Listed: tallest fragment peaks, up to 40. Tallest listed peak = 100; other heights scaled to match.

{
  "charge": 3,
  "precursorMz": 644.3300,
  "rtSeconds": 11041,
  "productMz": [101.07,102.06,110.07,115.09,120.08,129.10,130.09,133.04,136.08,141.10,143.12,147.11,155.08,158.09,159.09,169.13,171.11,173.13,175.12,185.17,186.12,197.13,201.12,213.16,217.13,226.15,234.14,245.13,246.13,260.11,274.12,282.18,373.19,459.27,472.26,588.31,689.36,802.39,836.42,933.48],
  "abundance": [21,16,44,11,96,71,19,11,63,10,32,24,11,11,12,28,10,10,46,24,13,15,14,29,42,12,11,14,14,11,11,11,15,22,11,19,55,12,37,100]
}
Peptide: VLVC[+57.0215]IC[+57.0215]GPVPFTEQGVR
Certainty: 90%
Molecular formula: C85H139N23O24S2 | Calculated mass: 1929.9805 Da | Protein match: Cytochrome b5 reductase 4 (CYB5R4, Q7L1T6) | Position in protein: 488-504
Peaks accounted for: 175.12: y1 +R; 459.27: y4 +QGV; 588.31: y5 +E; 689.36: y6 +T; 836.42: y7 +F; 933.48: y8 +P; 213.16: b2 +VL; 472.26: b4 +VC[+57.0215]; 802.39: b7 +IC[+57.0215]G; 158.09: y1-NH3; 185.17: a2; 155.08: int GP; 169.13: int PV-CO; 197.13: int PV; 217.13: int PF-CO; 245.13: int PF; 246.13: int C[+57.0215]I-CO; 260.11: int VC[+57.0215]; 274.12: int C[+57.0215]I; 373.19: int LVC[+57.0215]; 101.07: imm Q; 102.06: imm E; 120.08: imm F; 133.04: imm C(cam)

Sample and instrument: Source organism: Homo sapiens. Sample details: material: peripheral blood mononuclear cells; treatment: untreated control; extract: cytoplasmic proteins; method: LC-MS/MS, Q Exactive. Protease used: trypsin. The peptide ions were fragmented by HCD.